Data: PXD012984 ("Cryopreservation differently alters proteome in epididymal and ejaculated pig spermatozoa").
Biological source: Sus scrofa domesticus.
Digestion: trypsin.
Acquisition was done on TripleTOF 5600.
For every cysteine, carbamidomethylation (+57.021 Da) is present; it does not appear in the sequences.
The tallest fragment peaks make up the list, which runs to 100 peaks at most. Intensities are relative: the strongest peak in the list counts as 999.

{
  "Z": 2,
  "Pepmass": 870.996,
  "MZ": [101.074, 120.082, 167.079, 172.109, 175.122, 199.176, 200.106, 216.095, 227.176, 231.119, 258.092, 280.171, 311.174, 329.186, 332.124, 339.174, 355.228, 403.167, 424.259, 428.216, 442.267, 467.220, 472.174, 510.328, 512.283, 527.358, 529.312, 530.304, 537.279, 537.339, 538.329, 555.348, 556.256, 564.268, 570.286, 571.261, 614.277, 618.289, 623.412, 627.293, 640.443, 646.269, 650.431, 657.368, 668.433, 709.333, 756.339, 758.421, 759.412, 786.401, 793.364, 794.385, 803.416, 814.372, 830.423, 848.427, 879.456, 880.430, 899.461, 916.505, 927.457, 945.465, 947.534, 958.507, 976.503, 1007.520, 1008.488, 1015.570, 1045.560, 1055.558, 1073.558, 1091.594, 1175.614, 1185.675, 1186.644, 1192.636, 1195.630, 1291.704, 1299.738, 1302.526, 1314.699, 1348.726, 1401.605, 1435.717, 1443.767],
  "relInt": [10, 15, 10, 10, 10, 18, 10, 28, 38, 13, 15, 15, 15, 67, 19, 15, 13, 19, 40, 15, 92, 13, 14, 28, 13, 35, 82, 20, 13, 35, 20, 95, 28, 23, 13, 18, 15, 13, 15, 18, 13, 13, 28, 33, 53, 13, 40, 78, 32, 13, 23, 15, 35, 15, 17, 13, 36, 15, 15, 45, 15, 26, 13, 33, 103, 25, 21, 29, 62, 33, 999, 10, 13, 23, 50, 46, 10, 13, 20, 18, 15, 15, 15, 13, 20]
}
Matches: {"LLSQLIPPPSNASYLK": "90%"}
Monoisotopic mass: 1739.9822 Da; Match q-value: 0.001; Precursor neutral mass: 1739.977 Da
Fragment matches:
- 216.10: SQ internal
- 227.18: b2+
- 424.26: b4-H2O+
- 442.27: b4+
- 527.36: a5+
- 537.28: y10++
- 537.34: b5-H2O+
- 538.33: b5-NH3+
- 555.35: b5+
- 640.44: a6+
- 650.43: b6-H2O+
- 668.43: b6+
- 879.46: y8+
- 958.51: y9-H2O+
- 976.50: y9+
- 1055.56: y10-H2O+
- 1073.56: y10+
- 1186.64: y11+
- 1299.74: y12+